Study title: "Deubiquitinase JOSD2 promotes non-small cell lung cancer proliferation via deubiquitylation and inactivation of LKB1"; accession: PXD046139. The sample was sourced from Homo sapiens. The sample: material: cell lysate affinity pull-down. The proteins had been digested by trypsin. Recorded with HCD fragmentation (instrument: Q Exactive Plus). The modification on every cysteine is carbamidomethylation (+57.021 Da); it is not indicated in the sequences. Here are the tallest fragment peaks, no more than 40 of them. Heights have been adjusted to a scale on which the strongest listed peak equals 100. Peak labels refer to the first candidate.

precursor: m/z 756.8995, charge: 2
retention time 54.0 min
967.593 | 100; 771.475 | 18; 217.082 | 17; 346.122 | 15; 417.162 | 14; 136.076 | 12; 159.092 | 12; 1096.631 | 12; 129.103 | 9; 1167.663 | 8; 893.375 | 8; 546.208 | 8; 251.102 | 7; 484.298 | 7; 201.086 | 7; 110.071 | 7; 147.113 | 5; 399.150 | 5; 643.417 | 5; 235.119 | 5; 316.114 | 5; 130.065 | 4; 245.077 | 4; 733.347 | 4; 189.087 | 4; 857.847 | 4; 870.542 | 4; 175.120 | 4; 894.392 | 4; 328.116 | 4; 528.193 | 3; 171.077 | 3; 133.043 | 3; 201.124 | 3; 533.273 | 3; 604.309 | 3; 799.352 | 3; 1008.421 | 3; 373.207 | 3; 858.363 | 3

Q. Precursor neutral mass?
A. The value is 1511.784 Da, the product of (m/z − 1.00728) and 2.

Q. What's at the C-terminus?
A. Arginine, symbol R.

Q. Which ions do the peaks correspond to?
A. {"y1 +R": 175.120, "y5": 643.417, "y7 +GA": 771.475, "y8 +V": 870.542, "y9 +P": 967.593, "y9^2": 484.298, "y10 +E": 1096.631, "y11 +A": 1167.663, "b2 +TD": 217.082, "b3 +E": 346.122, "b4 +A": 417.162, "b5 +E": 546.208, "b8 +PVG": 799.352, "b3-18": 328.116, "b4-18": 399.150, "b5-18": 528.193, "a2": 189.087, "int. EA": 201.086, "int. DE": 245.077, "int. DEA": 316.114}

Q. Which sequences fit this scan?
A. TDEAEPVGALLLER, probability 99%

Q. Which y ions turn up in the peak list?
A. y1, y5, y7, y8, y9, y10 and y11.

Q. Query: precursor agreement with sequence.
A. The theoretical m/z is 756.8988, which gives an error of +0.9 ppm.

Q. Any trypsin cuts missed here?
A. No.